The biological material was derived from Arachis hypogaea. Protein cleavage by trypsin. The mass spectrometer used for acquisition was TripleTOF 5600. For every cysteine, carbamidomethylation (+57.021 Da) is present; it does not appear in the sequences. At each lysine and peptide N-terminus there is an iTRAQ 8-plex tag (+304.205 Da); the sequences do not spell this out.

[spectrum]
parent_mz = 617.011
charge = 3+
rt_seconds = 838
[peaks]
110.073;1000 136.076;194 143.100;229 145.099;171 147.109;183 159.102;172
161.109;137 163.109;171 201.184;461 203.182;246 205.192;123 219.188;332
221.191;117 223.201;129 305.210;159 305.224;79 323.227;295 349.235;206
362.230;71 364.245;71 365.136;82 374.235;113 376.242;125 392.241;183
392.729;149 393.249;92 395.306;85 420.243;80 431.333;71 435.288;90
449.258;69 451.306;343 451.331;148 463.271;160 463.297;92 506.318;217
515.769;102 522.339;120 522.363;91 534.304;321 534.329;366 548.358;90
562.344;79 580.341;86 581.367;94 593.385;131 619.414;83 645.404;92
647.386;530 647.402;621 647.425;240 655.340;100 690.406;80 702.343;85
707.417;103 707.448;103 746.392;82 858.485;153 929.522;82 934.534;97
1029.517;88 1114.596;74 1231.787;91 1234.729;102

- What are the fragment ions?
  y2 at 522.36 | y3 at 593.39 | y4 at 707.45 | b1 at 392.24 | b3 at 534.33 | b4 at 647.40 | b5²⁺ at 392.73 | y4-NH3 at 690.41 | b6-H2O²⁺ at 449.26 | b10-H2O²⁺ at 655.34 | a1 at 364.25 | a2 at 435.29 | a3 at 506.32 | imm(H) at 110.07 | cleaved tag at 305.21

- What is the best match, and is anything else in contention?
  * SAALHMNINAAK	99%

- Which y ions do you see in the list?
  y2, y3 and y4.

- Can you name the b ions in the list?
  b1, b3, b4 and b5.

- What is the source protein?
  T-complex protein 1 subunit zeta (Ahy_A04g017088, A0A445D9Y2), residues 16 to 27.